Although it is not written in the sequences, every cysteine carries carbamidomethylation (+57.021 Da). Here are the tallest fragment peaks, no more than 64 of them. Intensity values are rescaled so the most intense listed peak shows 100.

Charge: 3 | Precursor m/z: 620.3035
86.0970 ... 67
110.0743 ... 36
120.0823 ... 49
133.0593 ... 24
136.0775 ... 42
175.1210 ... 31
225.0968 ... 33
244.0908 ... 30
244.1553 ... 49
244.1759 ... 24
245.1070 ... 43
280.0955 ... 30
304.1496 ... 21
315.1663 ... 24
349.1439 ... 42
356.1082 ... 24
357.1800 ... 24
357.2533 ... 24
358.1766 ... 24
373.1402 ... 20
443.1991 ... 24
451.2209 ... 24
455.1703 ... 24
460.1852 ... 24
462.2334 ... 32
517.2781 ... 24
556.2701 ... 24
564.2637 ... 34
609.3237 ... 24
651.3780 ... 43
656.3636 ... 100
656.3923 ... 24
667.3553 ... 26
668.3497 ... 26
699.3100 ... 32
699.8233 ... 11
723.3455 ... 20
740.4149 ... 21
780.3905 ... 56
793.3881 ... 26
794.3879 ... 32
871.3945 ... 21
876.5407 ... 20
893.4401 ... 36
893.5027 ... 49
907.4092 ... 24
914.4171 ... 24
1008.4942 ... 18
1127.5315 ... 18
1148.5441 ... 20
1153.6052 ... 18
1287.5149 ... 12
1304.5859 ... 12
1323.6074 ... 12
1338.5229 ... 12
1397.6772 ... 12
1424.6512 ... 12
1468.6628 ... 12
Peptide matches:
1) SFNLPM[+15.9949]LM[+15.9949]LGGGGYTIR (90%)
Modified residues: oxidation on M6 and oxidation on M8; Chemical formula: C82H131N21O24S2; Calculated monoisotopic mass: 1857.9117 Da; Mass error: -12.4 ppm; Matched intensity: 24%; Cleavages seen: 6 of 16; From protein: Histone deacetylase 1 (HDAC1, Q13547); Location: 290-306; Species: Homo sapiens; Neutral mass: 1857.889 Da; Stretches of unproven order: S1-N3, P5-M6, L7-L9, G13-I16
What each peak is:
86.0970 ... 67 imm. L/I
110.0743 ... 36 ?
120.0823 ... 49 imm. F
133.0593 ... 24 ?
136.0775 ... 42 imm. Y
175.1210 ... 31 y1
225.0968 ... 33 ?
244.0908 ... 30 ?
244.1553 ... 49 ?
244.1759 ... 24 ?
245.1070 ... 43 ?
280.0955 ... 30 ?
304.1496 ... 21 ?
315.1663 ... 24 ?
349.1439 ... 42 b3
356.1082 ... 24 ?
357.1800 ... 24 ?
357.2533 ... 24 ?
358.1766 ... 24 int LPM[+15.9949]
373.1402 ... 20 ?
443.1991 ... 24 ?
451.2209 ... 24 ?
455.1703 ... 24 ?
460.1852 ... 24 ?
462.2334 ... 32 b4
517.2781 ... 24 ?
556.2701 ... 24 ?
564.2637 ... 34 ?
609.3237 ... 24 y5
651.3780 ... 43 ?
656.3636 ... 100 ?
656.3923 ... 24 ?
667.3553 ... 26 ?
668.3497 ... 26 ?
699.3100 ... 32 ?
699.8233 ... 11 ?
723.3455 ... 20 ?
740.4149 ... 21 ?
780.3905 ... 56 y8
793.3881 ... 26 ?
794.3879 ... 32 ?
871.3945 ... 21 ?
876.5407 ... 20 ?
893.4401 ... 36 ?
893.5027 ... 49 ?
907.4092 ... 24 ?
914.4171 ... 24 ?
1008.4942 ... 18 ?
1127.5315 ... 18 ?
1148.5441 ... 20 ?
1153.6052 ... 18 y11
1287.5149 ... 12 ?
1304.5859 ... 12 ?
1323.6074 ... 12 ?
1338.5229 ... 12 ?
1397.6772 ... 12 y13
1424.6512 ... 12 ?
1468.6628 ... 12 ?

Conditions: Biological source: Homo sapiens. One-shot shotgun proteome profiling of a human induced pluripotent stem cell line without prefractionation, using a long monolithic silica C18 capillary column and a long gradient. Measurements were made in triplicate to build a customised protein database. Experimental condition: strain: 201B7 induced pluripotent stem cell line (passage 32); material: cell lysate tryptic digest. Protein digestion was performed with trypsin. The measurements were made on TripleTOF 5600.